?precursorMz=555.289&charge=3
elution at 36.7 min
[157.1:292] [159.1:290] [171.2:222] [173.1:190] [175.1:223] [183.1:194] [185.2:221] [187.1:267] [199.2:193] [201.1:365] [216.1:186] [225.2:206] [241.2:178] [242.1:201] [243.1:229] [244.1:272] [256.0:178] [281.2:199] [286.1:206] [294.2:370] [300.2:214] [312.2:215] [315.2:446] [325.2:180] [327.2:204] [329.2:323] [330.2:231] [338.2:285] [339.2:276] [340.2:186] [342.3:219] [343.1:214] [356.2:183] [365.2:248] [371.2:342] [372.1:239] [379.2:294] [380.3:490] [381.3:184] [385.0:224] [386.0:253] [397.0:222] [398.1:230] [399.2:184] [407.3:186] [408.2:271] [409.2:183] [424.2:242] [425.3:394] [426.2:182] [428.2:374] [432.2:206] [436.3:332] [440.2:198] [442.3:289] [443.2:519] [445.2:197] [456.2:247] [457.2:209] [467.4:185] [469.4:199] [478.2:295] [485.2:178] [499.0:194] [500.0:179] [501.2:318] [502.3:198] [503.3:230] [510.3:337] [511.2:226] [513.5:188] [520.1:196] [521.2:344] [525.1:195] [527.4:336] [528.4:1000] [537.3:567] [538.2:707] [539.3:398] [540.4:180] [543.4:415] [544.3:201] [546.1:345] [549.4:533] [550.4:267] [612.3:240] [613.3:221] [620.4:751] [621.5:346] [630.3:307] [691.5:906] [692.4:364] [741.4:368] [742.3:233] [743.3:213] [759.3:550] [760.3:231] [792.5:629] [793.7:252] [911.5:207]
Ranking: {"EGKDEAELTAAIAAFK": "high, 99%"}
Modified residues: none | Theoretical neutral mass: 1662.8465 Da | Intensity explained: 25% | Backbone bonds with an ion: 11 of 15 | Precursor neutral mass: 1662.845 Da | Order not fixed by the main ion series: E1-G2, D4-A6, F15-K16
Fragment matches:
294.2 y2+ +FK
365.2 y3+ +A
436.3 y4+ +A
549.4 y5+ +I
620.4 y6+ +A
691.5 y7+ +A
792.5 y8+ +T
397.0 y8++
187.1 b2+ +EG
315.2 b3+ +K
630.3 b6+ +DEA
380.3 b7++ +E
612.3 b6-H2O+
741.4 b7-H2O+
759.3 b7+ or b15++
621.5 y6+ isotope
692.4 y7+ isotope

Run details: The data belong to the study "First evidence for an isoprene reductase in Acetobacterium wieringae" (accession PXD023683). Proteins were subjected to digestion with trypsin. Fragmentation: HCD; instrument: Orbitrap Fusion Lumos. Fragment tolerance: 0.5 m/z.